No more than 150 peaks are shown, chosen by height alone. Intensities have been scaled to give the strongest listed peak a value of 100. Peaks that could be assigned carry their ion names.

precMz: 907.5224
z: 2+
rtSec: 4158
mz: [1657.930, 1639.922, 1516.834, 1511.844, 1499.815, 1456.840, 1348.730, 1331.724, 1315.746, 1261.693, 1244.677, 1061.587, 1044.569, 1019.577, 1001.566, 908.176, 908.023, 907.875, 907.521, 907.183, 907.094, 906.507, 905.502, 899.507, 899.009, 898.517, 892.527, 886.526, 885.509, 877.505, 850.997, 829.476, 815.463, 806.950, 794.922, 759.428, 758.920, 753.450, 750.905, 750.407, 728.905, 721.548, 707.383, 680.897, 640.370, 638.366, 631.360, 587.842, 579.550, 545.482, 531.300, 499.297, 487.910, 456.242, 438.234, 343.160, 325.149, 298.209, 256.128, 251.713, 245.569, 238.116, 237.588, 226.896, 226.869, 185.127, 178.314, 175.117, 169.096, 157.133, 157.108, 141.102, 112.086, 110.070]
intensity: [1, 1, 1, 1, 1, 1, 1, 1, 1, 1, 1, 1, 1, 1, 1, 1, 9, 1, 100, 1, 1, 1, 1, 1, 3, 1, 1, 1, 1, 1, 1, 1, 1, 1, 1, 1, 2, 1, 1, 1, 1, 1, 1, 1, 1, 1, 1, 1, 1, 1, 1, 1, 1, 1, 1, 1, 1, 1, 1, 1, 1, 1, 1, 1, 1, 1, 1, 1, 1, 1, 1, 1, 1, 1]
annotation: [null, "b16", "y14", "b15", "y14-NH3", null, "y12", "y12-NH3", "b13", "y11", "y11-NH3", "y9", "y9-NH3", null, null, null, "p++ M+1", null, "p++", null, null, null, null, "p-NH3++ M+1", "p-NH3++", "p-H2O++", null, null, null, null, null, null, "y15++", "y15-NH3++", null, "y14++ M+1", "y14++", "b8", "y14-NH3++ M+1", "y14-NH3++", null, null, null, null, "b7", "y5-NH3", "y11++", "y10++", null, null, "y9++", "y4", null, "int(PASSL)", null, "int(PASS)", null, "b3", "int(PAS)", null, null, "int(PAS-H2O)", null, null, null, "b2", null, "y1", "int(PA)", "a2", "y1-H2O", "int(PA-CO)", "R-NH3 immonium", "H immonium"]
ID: LALPASSLPTAHRPVQR - 99%
Monoisotopic mass: 1813.0323 Da | Precursor mass error: -1.1 ppm | Cleavages seen: 9 of 16 | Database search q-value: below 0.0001 | Cleavage: one end was not made by the enzyme | Residues whose order the peaks leave open: L1-A2, P4-A5, P9-R13, P14-V15

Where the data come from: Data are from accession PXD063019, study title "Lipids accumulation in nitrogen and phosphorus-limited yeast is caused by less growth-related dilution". The study's record names Yarrowia lipolytica and Rhodotorula toruloides. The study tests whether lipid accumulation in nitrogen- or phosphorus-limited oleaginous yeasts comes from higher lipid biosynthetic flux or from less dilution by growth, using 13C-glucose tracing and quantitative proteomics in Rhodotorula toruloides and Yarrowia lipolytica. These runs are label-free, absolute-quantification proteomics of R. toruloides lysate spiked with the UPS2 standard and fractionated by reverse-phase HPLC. Sample conditions: strain: IFO0880; material: cells; method: label-free data-dependent acquisition, Orbitrap Fusion Lumos. The digest was prepared with trypsin. Peptides were fragmented with HCD.